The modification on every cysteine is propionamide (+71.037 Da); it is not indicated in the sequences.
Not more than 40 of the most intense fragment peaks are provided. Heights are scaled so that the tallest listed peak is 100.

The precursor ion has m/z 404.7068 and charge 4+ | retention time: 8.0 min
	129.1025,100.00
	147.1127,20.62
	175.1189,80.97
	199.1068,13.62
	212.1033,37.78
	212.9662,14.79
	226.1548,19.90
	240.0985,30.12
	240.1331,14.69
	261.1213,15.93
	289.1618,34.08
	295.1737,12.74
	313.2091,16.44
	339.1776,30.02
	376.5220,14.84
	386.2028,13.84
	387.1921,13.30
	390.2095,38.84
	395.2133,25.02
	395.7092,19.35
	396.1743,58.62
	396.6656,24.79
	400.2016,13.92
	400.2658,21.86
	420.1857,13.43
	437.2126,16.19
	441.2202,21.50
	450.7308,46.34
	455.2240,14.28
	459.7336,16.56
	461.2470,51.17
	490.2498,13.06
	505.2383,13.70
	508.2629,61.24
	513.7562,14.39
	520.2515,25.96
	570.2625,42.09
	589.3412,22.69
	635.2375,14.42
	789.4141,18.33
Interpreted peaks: {"175.12": "y1 +R", "390.21": "y3 +SQ", "461.25": "y4 +A", "589.34": "y5 +K", "295.17": "y5 2+", "240.13": "y6 3+ +E", "789.41": "y7 +A", "395.21": "y7 2+", "459.73": "y8 2+ +E", "508.26": "y9 2+ +P", "339.18": "y9 3+", "450.73": "y8-H2O 2+", "455.22": "b4-NH3", "505.24": "b9-H2O 2+", "400.20": "precursor-H2O 4+", "386.20": "internal-KQE"}
Proposed peptide: QSKQEPEAEKASQR (near certain, 99%)
Chemical formula: C65H110N22O26 | Monoisotopic mass: 1614.7962 Da | Backbone bonds with an ion: 8 of 13 | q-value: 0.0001 | Species: Bos taurus | Measured neutral mass: 1614.798 Da

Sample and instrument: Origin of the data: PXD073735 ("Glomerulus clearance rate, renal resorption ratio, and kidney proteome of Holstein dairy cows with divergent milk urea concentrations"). Species sampled: Bos taurus. Sample details: strain: German Holstein; material: kidney cortex and medulla; medium: total mixed ration, 15% crude protein. The digestion used trypsin. Spectrometer: Q Exactive HF.